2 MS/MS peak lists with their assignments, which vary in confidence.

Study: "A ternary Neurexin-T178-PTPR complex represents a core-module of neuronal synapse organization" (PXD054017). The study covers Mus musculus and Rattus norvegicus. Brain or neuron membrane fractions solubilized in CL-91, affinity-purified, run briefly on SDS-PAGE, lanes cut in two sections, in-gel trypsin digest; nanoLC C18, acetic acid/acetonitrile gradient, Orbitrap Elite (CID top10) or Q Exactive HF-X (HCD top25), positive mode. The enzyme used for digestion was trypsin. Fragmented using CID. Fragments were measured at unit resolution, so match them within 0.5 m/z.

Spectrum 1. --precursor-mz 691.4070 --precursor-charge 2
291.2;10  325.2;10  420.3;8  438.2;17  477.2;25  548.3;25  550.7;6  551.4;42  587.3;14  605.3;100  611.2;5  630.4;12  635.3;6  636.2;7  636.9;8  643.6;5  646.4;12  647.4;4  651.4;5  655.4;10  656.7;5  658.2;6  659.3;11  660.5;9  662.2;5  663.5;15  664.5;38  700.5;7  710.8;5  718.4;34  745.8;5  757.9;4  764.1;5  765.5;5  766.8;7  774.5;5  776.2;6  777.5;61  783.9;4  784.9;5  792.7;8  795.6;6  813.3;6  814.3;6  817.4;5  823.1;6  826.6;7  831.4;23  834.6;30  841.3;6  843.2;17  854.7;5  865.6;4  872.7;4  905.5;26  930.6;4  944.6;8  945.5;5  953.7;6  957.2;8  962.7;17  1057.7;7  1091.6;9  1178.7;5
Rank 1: D[-18.0106]VKLLLLGAGESGK
How sure: likely, 80%
Peak annotations: 291.2 y3, 325.2 b3, 420.3 y4 or b4-H2O, 438.2 b4, 477.2 y5, 548.3 y6, 551.4 b5, 587.3 y7-H2O, 605.3 y7, 646.4 b6-H2O, 664.5 b6, 718.4 y8, 777.5 b7, 817.4 b8-NH3, 831.4 y9, 834.6 b8, 905.5 b9, 944.6 y10 or b10-H2O, 962.7 b10, 1057.7 y11, 1091.6 b11, 1178.7 b12

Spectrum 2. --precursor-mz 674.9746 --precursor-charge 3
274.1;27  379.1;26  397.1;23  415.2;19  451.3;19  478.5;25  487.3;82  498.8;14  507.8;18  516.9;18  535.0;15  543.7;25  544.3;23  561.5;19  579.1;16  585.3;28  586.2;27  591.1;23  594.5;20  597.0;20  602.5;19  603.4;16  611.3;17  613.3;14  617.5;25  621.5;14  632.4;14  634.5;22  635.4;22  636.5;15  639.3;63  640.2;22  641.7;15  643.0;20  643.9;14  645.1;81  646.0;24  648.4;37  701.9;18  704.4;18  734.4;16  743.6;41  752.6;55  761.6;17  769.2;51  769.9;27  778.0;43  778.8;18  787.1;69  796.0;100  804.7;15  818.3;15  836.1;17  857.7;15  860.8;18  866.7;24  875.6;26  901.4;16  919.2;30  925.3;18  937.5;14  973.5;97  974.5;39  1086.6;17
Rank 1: ESSESTNTTIEDEDT[-18.0106]KVR
How sure: long shot, 25%
Other candidates: ESSESTNTTIE[-18.0106]DEDTKVR - long shot, 15%; ESSESTNTTIEDE[-18.0106]DTKVR - long shot, 15%; ESSESTNTTIED[-18.0106]EDTKVR - long shot, 15%
Peak annotations (best match): 274.1 y2, 415.2 b4-H2O, 487.3 y8++, 516.9 b10-H2O++, 543.7 y9++, 594.5 y10++, 645.1 y11++, 701.9 y12++, 752.6 y13++, 796.0 y14++, 818.3 b8-H2O, 860.8 y15++, 875.6 b16++, 925.3 b17++, 937.5 b9, 973.5 y8, 974.5 y8 13C, 1086.6 y9